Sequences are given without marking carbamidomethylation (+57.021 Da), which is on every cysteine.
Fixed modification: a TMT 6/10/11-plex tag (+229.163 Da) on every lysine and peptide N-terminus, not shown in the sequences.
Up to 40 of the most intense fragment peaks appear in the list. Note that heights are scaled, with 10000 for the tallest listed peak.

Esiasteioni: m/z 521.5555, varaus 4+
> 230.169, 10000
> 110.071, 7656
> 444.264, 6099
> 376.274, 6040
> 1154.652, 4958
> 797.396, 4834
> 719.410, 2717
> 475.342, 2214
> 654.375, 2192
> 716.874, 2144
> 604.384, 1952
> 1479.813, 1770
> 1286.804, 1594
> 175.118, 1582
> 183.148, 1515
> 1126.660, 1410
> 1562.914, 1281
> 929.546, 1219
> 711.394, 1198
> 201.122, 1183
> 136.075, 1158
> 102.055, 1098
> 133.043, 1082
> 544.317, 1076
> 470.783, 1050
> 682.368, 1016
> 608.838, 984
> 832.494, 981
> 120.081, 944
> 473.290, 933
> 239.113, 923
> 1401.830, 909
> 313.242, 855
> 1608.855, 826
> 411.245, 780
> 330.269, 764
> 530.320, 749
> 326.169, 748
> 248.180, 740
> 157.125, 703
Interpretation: VDTHDKPLDEVK
Reliability: 0.99
Molecular formula: C84[13C]12H158N19[15N]3O28; Theoretical neutral mass: 2082.1930 Da; Error: -0.0 ppm; Matched intensity: 77%; Backbone bonds with an ion: 9 of 11; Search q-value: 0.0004; Protein match: Peptidyl-prolyl cis-trans isomerase (NEMVEDRAFT_v1g215113, A7SNV6); Location: 140-151; Taxon: Nematostella vectensis; Residues the ladder does not order: V1-D2, T3-H4
Fragment matches:
| m/z | ion |
|---|---|
| 376.27 | y1 |
| 475.34 | y2 |
| 604.38 | y3 |
| 719.41 | y4 |
| 832.49 | y5 |
| 929.55 | y6 |
| 1286.80 | y7 |
| 1401.83 | y8 |
| 444.26 | b2 |
| 682.37 | b4 |
| 797.40 | b5 |
| 1154.65 | b6 |
| 1479.81 | b9 |
| 1608.86 | b10 |
| 654.38 | a4 |
| 1126.66 | a6 |
| 239.11 | internal TH |
| 326.17 | internal PLD |
| 473.29 | internal DK |
| 711.39 | internal THDK |
| 102.06 | imm E |
| 110.07 | imm H |
| 230.17 | intact tag |

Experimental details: Species of origin: Nematostella vectensis. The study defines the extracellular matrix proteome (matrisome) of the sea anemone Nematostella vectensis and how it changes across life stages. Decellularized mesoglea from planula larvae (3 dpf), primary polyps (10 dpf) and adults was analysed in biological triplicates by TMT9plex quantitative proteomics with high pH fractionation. Conditions of this sample: material: decellularized mesoglea (extracellular matrix). Proteins were proteolysed with trypsin. Run on Q Exactive.